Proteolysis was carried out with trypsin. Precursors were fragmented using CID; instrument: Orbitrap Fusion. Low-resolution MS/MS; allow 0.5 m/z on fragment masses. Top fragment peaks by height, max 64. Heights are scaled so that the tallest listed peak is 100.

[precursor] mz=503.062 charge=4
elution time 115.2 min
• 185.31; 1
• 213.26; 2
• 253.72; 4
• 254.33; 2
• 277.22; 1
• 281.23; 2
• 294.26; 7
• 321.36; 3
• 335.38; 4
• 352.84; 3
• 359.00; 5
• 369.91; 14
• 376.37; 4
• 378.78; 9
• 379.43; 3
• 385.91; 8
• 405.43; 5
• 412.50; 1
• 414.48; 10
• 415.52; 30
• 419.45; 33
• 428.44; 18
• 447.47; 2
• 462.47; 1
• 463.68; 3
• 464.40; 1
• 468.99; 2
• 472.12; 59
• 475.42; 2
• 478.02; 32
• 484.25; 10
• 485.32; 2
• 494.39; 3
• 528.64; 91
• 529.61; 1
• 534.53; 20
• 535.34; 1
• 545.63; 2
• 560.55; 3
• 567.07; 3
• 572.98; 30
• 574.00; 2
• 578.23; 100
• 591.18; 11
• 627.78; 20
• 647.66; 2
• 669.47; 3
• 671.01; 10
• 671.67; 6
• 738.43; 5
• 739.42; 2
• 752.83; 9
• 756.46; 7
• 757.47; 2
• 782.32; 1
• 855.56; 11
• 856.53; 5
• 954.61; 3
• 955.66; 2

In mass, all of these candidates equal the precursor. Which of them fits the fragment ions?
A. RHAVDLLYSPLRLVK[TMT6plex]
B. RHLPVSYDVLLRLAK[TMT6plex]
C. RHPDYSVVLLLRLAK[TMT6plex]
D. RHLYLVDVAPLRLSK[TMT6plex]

Best fit: C

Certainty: 99%
Peak identities: 376.37 (y1) | 560.55 (y3) | 359.00 (y4²⁺) | 415.52 (y5²⁺) | 472.12 (y6²⁺) | 528.64 (y7²⁺) | 352.84 (y7³⁺) | 578.23 (y8²⁺) | 627.78 (y9²⁺) | 671.01 (y10²⁺) | 752.83 (y11²⁺) | 572.98 (y13³⁺) | 294.26 (b2) | 253.72 (b4²⁺) | 669.47 (b5) | 335.38 (b5²⁺) | 756.46 (b6) | 378.78 (b6²⁺) | 855.56 (b7) | 428.44 (b7²⁺) | 954.61 (b8) | 478.02 (b8²⁺) | 534.53 (b9²⁺) | 591.18 (b10²⁺) | 484.25 (b12³⁺) | 738.43 (b6-H2O) | 369.91 (b6-H2O²⁺) | 419.45 (b7-H2O²⁺) | 468.99 (b8-H2O²⁺) | 757.47 (b6 M+1) | 856.53 (b7 M+1) | 955.66 (b8 M+1)